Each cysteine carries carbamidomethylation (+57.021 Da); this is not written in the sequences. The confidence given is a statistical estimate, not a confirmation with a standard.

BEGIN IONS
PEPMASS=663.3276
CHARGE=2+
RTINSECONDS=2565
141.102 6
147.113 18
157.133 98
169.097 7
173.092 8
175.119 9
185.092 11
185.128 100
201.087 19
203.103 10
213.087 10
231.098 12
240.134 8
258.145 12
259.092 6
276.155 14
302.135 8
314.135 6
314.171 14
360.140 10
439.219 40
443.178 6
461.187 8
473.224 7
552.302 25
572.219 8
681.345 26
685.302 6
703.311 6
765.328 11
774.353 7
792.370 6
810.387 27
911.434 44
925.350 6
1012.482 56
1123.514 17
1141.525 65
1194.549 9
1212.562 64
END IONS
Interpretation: IAETTEELYEK
Confidence: 0.99
PTMs: none; Chemical formula: C58H92N12O23; Calculated mass: 1324.6398 Da; Error: +0.6 ppm; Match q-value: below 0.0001; Measured neutral mass: 1324.641 Da; Order taken from the database: none
Matched peaks: {"147.113": "y1", "157.133": "a2", "173.092": "int. AE-CO", "185.092": "int. TT-H2O", "185.128": "b2", "201.087": "int. AE", "203.103": "int. TT", "213.087": "int. ET-H2O", "231.098": "int. ET", "258.145": "y2-H2O", "259.092": "int. EE", "276.155": "y2", "302.135": "int. AET", "314.171": "b3", "360.140": "int. TEE", "439.219": "y3", "461.187": "int. ETTE", "473.224": "int. TEEL", "552.302": "y4", "681.345": "y5", "774.353": "b7", "792.370": "y6-H2O", "810.387": "y6", "911.434": "y7", "1012.482": "y8", "1123.514": "y9-H2O", "1141.525": "y9", "1194.549": "y10-H2O", "1212.562": "y10"}

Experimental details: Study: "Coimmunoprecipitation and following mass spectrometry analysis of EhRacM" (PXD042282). The origin of the sample is Entamoeba histolytica HM-1:IMSS. Experimental condition: strain: HM-1:IMSS; material: trophozoites; genotype: empty vector (pEhEx-HA mock); treatment: DSP crosslinking; medium: BIS medium; extract: anti-HA co-immunoprecipitation eluate. enzyme=trypsin. Instrument | Orbitrap Fusion Lumos.